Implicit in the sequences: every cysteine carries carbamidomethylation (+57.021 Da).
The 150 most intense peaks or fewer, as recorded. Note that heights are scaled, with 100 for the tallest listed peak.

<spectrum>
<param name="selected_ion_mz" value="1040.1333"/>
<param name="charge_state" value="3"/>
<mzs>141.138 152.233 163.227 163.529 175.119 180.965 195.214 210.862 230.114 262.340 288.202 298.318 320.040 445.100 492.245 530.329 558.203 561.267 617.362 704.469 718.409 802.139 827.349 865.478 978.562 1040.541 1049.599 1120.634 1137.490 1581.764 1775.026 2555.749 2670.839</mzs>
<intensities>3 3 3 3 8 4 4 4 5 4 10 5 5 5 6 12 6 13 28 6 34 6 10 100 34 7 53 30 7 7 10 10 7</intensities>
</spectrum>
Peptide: VYQTSPTDEDEEDDESSAAALFTSELLR
How sure: 90%
Mods: none | Chemical formula: C131H200N32O56 | Share of listed intensity explained: 75% | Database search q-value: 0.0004
Fragment annotation: {"175.119": "y1", "230.114": "QT internal", "288.202": "y2", "492.245": "b4", "530.329": "y4", "558.203": "PTDED internal", "561.267": "b5-H2O", "617.362": "y5", "718.409": "y6", "865.478": "y7", "978.562": "y8", "1049.599": "y9", "1120.634": "y10"}

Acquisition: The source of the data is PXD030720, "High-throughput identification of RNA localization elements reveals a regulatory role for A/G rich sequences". In terms of species, the sample is from Mus musculus. The study identifies RNA sequence elements in mouse 3′ UTRs that direct transcripts to neurites, using a massively parallel reporter assay in neuronal cell lines. Proteins binding the identified localization elements were found by pull-down with desthiobiotinylated RNA probes from lysates of differentiated CAD or N2a cells, followed by LC-MS/MS. Sample details: material: RNA pull-down eluate from differentiated neuronal cell lysate; extract: desthiobiotinylated RNA affinity purification. Protease for the digest: trypsin. Instrument used: Q Exactive HF. Processing: isotope clusters collapsed and converted to charge 1; other peaks left as measured.